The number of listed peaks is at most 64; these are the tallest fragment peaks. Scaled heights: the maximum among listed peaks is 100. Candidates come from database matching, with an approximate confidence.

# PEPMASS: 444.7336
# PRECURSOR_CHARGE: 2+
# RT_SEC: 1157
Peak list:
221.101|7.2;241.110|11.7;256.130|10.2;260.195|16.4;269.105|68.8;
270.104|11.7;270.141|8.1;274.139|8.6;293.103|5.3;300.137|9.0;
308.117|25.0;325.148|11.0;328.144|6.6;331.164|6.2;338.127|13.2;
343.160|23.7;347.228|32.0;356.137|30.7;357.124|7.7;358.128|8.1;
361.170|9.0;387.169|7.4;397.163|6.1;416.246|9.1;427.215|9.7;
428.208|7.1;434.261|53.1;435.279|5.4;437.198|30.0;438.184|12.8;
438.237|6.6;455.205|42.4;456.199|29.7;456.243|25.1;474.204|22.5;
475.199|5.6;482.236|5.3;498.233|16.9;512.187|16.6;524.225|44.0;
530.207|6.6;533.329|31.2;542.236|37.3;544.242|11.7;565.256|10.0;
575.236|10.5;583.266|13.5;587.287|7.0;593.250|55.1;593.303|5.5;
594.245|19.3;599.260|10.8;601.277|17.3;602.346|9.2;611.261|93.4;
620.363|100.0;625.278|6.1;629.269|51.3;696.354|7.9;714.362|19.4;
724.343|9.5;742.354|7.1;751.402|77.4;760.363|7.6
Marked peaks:
* 241.110 = a2
* 256.130 = int. SVS-18
* 260.195 = y2
* 269.105 = b2
* 274.139 = int. SVS
* 328.144 = a3
* 338.127 = b3-18
* 347.228 = y3
* 356.137 = b3
* 361.170 = int. SVSS
* 416.246 = y4-18
* 434.261 = y4
* 437.198 = b4-18
* 455.205 = b4
* 524.225 = b5-18
* 533.329 = y5
* 542.236 = b5
* 601.277 = a6
* 602.346 = y6-18
* 611.261 = b6-18
* 620.363 = y6
* 629.269 = b6
* 714.362 = a7
* 724.343 = b7-18
* 742.354 = b7
* 751.402 = y7
Sequence: HMSVSSIK 99%
Mods: none
Calculated mass: 887.4535 Da
Mass error: -0.9 ppm
Cleavages seen: 7 of 7
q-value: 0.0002
Taxon: Homo sapiens
Measured neutral mass: 887.453 Da

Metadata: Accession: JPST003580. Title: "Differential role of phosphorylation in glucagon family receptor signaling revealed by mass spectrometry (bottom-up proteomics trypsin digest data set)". The sample under study is from Homo sapiens. The protease here was trypsin.